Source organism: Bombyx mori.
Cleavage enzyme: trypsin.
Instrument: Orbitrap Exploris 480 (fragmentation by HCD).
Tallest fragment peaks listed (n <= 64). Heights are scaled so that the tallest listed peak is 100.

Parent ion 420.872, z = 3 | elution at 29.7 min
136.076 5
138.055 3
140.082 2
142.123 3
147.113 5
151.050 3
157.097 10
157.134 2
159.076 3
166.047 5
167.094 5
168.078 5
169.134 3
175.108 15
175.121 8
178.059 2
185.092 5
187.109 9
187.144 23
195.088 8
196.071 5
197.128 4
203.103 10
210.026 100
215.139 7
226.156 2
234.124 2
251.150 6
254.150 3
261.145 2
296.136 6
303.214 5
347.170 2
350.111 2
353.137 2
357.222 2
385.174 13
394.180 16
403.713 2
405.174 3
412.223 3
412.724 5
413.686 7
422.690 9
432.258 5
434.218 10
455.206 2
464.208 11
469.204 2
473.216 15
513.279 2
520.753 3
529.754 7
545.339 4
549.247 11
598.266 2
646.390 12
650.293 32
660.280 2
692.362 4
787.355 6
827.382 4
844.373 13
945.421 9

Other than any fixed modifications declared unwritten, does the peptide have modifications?
Yes. Modification(s): carbamidomethylation on C9.

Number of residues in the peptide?
Residue count: 11.

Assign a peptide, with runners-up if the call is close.
TTLTGHTDC[Carbamidomethyl]VR
Certainty: very strong, 99%
Other possibilities: none

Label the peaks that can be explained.
* 159.076 = internal TG
* 167.094 = internal GH-CO
* 175.108 = a2+
* 175.121 = y1+
* 185.092 = b2-H2O+
* 187.144 = internal TL-CO
* 195.088 = internal GH
* 197.128 = internal TL-H2O
* 203.103 = b2+
* 215.139 = internal TL
* 296.136 = internal TGH
* 385.174 = y6-H2O++
* 394.180 = y6++
* 413.686 = y7-H2O++
* 422.690 = y7++
* 434.218 = y3+
* 464.208 = y8-H2O++
* 473.216 = y8++
* 520.753 = y9-H2O++
* 529.754 = y9++
* 549.247 = y4+
* 650.293 = y5+
* 787.355 = y6+
* 844.373 = y7+
* 945.421 = y8+

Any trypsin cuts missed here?
No missed cleavages.